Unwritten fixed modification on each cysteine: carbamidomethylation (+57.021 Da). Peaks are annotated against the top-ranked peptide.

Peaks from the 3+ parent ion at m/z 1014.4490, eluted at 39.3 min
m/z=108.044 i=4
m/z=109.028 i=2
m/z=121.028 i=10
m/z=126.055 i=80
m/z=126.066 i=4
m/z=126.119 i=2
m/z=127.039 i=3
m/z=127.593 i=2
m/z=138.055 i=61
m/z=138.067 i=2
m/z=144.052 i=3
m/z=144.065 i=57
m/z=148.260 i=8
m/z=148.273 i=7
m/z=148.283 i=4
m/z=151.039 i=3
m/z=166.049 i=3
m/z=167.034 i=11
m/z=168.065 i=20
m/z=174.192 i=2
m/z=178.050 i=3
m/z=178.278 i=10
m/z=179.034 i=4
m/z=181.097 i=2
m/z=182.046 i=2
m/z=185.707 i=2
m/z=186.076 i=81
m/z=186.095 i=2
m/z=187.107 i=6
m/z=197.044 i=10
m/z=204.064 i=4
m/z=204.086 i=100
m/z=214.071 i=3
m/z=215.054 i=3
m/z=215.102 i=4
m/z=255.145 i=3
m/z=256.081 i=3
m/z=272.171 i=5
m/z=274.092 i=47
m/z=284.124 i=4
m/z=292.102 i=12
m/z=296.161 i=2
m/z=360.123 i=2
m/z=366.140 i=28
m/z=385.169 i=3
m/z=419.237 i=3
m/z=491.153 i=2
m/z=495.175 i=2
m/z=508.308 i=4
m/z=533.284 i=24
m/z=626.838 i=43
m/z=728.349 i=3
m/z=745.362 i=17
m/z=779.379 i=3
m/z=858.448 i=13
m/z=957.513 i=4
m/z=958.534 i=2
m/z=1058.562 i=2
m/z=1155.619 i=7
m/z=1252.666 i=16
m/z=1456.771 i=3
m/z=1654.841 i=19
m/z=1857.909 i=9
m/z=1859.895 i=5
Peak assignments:
  272.171 y2 +PR
  419.237 y3 +F
  533.284 y4 +N
  745.362 y6 +PD
  858.448 y7 +L
  957.513 y8 +V
  1058.562 y9 +T
  1155.619 y10 +P
  1252.666 y11 +P
  626.838 y11^2+
  215.102 b2 +DV
  255.145 y2-17
  284.124 b3-18
  385.169 b4-18
  187.107 a2
  138.055 ox HexNAc fragment
  144.065 ox HexNAc fragment
  168.065 ox HexNAc-2H2O
  186.076 ox HexNAc-H2O
  204.086 ox HexNAc
  274.092 ox NeuAc-H2O
  292.102 ox NeuAc
  366.140 ox HexHexNAc
  1654.841 Y0
  1857.909 Y1
  296.161 internal TPP
  508.308 internal PPTVL
Interpretation: DVSTPPTVLPDNFPR with O-linked sugar of composition HexNAc3Hex3NeuAc1 (+1386.492 Da); the site is not settled, probability 0.90
Observed mass: 3040.325 Da

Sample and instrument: Species: Homo sapiens. The sample: material: conditioned medium; strain: leader subpopulation. enzyme=trypsin. Instrument used: Thermo Orbitrap Fusion Lumos Tribrid. Fragmentation used: HCD.